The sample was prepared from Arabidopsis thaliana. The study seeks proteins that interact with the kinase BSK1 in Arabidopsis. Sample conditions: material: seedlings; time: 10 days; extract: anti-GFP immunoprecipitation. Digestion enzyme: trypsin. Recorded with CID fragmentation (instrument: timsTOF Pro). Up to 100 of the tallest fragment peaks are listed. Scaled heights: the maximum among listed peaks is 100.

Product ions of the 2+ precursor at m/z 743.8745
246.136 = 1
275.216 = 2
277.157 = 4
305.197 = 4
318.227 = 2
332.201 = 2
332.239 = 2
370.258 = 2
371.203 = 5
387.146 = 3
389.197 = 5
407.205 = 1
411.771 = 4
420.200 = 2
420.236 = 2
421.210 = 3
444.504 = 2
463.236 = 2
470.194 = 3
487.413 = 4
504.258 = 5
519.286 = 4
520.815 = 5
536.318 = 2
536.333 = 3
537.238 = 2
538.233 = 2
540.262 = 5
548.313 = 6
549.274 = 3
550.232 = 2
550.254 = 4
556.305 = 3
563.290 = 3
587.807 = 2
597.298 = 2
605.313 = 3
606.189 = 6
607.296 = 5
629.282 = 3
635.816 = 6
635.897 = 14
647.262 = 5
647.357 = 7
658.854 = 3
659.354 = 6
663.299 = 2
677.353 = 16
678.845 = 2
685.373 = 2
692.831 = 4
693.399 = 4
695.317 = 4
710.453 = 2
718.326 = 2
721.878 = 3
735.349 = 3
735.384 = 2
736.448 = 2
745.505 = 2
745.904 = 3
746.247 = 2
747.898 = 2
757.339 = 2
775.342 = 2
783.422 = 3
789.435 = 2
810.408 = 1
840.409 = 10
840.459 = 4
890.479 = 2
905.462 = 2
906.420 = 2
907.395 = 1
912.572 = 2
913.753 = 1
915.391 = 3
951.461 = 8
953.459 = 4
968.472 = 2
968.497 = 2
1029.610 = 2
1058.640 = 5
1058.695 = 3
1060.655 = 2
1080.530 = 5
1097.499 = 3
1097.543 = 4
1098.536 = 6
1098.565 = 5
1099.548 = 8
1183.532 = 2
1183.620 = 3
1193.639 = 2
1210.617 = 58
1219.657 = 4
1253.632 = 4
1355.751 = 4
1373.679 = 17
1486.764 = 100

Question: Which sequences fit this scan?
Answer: LYIEQYEKDASK
Estimated confidence: 99%

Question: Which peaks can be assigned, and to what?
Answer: b2 at 277.157; YEK internal at 421.210; b4 at 519.286; y9-H2O^2 at 540.262; y5 at 548.313; y9^2 at 549.274; y10-NH3^2 at 597.298; b5 at 647.357; y6-H2O at 659.354; y6 at 677.353; parent-NH3^2 at 735.349; b6 at 810.408; y7 at 840.409; y8-NH3 at 951.461; y8 at 968.472; y9 at 1097.499; y10 at 1210.617; b10 at 1253.632; y11 at 1373.679; parent at 1486.764

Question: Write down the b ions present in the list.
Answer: b2, b4, b5, b6 and b10.

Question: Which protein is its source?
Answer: Probable phosphoglucomutase, cytoplasmic 1 (At1g23190, O49299), residues 537 to 548 (shared; other genes: 8).

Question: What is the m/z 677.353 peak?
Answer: The ion at m/z 677.353 is y6, corresponding to the last 6 residues (EKDASK), charge 1+.